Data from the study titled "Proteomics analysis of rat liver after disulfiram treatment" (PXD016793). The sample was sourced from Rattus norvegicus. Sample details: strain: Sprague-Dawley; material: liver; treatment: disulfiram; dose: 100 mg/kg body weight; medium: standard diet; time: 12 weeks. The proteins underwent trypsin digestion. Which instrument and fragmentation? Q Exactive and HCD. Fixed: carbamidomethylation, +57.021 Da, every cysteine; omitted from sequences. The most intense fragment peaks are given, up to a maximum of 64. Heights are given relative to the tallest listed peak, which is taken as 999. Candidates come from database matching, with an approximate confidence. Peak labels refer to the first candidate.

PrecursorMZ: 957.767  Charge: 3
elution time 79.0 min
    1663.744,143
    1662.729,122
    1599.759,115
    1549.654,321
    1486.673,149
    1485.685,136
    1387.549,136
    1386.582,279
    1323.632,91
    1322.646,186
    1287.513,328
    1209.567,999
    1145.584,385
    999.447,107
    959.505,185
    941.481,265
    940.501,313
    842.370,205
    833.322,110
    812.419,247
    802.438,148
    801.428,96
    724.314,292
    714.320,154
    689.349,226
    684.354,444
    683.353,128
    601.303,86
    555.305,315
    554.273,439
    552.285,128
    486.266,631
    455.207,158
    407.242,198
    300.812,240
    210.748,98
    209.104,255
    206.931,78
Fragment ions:
  486.27 y4+
  601.30 y5+
  999.45 y8+
  1209.57 y10+
  1322.65 y11+
  209.10 b2+
  455.21 b4+
  554.27 b5+
  714.32 b6+
  842.37 b7+
  1287.51 b11+
  1386.58 b12+
  1549.65 b13+
  1662.73 b14+
  724.31 internal-PLNHM[+15.9949]D
  1663.74 b14+ isotope
Possible peptides:
1. HAM[+15.9949]VVCQNTDDVYIPLNHM[+15.9949]DPNQK	99%
Monoisotopic mass: 2870.2786 Da | Matched intensity: 53% | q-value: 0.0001 | Organism: Rattus norvegicus | Order not shown by the fragments: H1-A2, M3-V4, N8-D11, P15-L16, N17-M19, P21-K24